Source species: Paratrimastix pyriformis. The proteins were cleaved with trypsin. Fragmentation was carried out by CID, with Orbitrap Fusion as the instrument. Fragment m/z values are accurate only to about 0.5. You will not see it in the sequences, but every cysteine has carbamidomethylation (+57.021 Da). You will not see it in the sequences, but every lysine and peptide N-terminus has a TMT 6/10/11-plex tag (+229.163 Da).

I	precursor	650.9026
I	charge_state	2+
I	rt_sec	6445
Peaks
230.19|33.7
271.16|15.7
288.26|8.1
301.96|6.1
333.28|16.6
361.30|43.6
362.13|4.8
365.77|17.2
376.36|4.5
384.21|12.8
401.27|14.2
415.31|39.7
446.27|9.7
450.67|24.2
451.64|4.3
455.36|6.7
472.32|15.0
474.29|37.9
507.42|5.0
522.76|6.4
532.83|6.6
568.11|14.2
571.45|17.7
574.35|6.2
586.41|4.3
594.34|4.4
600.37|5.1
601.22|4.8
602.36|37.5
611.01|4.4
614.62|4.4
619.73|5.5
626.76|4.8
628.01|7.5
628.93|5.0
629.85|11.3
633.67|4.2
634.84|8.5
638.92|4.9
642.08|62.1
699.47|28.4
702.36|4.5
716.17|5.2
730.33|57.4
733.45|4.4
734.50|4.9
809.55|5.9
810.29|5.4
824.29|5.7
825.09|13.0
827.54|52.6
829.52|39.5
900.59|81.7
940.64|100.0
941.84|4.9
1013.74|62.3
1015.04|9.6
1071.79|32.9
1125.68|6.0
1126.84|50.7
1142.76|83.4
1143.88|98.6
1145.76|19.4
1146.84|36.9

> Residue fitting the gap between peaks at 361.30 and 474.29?
The difference is 112.99, which corresponds to leucine or isoleucine (L/I), residue mass 113.08.

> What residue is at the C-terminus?
R (arginine).

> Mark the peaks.
288.26 y2 | 401.27 y3 | 472.32 y4 | 571.45 y5 | 699.47 y6 | 827.54 y7 | 940.64 y8 | 361.30 b1 | 474.29 b2 | 602.36 b3 | 730.33 b4 | 829.52 b5 | 900.59 b6 | 1013.74 b7 | 1126.84 b8 | 271.16 y2-17 | 384.21 y3-17 | 455.36 y4-17 | 809.55 y7-18 | 333.28 a1 | 446.27 a2 | 574.35 a3 | 642.08 p-18^2 | 362.13 b1 iso1 | 941.84 y8 iso1

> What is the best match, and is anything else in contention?
MLQQVAILR
Reliability: very high, 99%
Runners-up: none found

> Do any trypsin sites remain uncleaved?
No site was missed.